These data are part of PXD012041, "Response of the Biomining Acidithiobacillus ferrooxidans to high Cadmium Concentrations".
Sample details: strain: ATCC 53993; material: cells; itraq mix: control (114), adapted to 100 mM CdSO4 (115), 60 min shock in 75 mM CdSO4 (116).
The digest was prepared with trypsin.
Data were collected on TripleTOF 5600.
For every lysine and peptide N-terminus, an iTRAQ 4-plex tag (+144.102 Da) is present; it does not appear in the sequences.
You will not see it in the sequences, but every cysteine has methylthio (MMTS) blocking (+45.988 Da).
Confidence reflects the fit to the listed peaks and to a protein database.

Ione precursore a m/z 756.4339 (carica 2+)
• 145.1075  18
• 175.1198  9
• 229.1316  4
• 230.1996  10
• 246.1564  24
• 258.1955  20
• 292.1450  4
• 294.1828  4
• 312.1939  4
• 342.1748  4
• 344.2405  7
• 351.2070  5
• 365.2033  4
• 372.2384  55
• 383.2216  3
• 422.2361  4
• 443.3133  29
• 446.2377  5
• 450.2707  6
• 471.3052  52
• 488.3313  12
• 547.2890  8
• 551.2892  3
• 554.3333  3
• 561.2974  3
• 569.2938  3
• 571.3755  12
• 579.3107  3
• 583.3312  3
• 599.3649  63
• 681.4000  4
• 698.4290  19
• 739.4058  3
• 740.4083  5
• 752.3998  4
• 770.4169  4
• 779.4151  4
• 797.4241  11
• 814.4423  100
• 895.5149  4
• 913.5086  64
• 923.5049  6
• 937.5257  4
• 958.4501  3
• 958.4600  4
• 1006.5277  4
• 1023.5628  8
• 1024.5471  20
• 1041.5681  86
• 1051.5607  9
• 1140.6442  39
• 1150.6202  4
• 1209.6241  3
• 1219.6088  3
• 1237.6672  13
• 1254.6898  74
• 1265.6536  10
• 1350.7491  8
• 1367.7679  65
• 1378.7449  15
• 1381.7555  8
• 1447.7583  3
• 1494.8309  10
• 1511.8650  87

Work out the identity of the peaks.
mz,ion
175.1198,y1
229.1316,y2-NH3
230.1996,a1
246.1564,y2
258.1955,b1
294.1828,int(PLT-H2O)
312.1939,int(PLT)
344.2405,a2
372.2384,b2
443.3133,a3
446.2377,y4
471.3052,b3
547.2890,y5
599.3649,b4
681.4000,b5-NH3
698.4290,b5
739.4058,y7-H2O
740.4083,y7-NH3
797.4241,y8-NH3
814.4423,y8
895.5149,y9-H2O
913.5086,y9
1023.5628,y10-H2O
1024.5471,y10-NH3
1041.5681,y10
1140.6442,y11
1237.6672,y12-NH3
1254.6898,y12
1511.8650,precursor

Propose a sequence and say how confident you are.
* LNVQVGPLTAEAR, 0.99

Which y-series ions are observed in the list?
y1, y2, y4, y5, y8, y9, y10, y11 and y12.

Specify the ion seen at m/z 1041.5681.
Ion y10 is the peak at m/z 1041.5681: the last 10 residues (QVGPLTAEAR), charge 1+.

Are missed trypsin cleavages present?
Missed sites: 0.